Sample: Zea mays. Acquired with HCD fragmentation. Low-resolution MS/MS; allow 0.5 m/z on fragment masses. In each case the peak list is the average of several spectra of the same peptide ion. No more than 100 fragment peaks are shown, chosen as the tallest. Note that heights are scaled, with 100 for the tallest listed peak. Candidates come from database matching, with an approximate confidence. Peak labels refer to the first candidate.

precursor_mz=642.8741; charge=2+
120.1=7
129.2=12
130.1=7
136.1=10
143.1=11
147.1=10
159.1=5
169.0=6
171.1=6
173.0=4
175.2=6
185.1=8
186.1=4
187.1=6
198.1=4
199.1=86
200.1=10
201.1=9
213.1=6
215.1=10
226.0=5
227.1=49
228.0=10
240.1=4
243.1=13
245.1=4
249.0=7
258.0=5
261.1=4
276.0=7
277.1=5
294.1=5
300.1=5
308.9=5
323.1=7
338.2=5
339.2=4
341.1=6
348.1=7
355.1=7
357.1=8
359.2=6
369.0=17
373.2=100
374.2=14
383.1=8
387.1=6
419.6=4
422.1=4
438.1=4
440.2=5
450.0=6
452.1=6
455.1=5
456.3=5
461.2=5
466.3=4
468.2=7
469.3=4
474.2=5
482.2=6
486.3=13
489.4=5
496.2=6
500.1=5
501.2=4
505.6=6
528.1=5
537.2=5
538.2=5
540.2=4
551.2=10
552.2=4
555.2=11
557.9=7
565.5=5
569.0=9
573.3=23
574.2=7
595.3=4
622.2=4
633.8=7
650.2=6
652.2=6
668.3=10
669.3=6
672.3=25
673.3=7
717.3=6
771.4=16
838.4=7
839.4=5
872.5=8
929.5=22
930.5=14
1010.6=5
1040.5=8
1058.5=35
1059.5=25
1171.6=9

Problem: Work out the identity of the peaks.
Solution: {"y1": 147.1, "y2": 276.0, "y3": 373.2, "y4": 486.3, "y5": 573.3, "y6": 672.3, "y7": 771.4, "y8": 872.5, "y9": 929.5, "y10": 1058.5, "y11": 1171.6, "b2": 227.1, "y3-H2O": 355.1, "y4-H2O": 468.2, "y5-H2O": 555.2, "y10-H2O": 1040.5, "b3-H2O": 338.2, "b5-H2O": 496.2, "b6-H2O": 595.3, "a2": 199.1, "y3+i": 374.2, "y5+i": 574.2, "y6+i": 673.3, "y9+i": 930.5, "y10+i": 1059.5}

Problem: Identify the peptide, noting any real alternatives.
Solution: ILEGTVVSIPEK
ID confidence: almost certain, 99%

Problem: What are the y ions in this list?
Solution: y1, y2, y3, y4, y5, y6, y7, y8, y9, y10 and y11.

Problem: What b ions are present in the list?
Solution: b2.

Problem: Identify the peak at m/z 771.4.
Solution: m/z 771.4: y7, the last 7 residues (VVSIPEK), charge 1+.

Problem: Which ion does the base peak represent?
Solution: The annotation at m/z 373.2 is y3, which stands for the last 3 residues (PEK), charge 1+.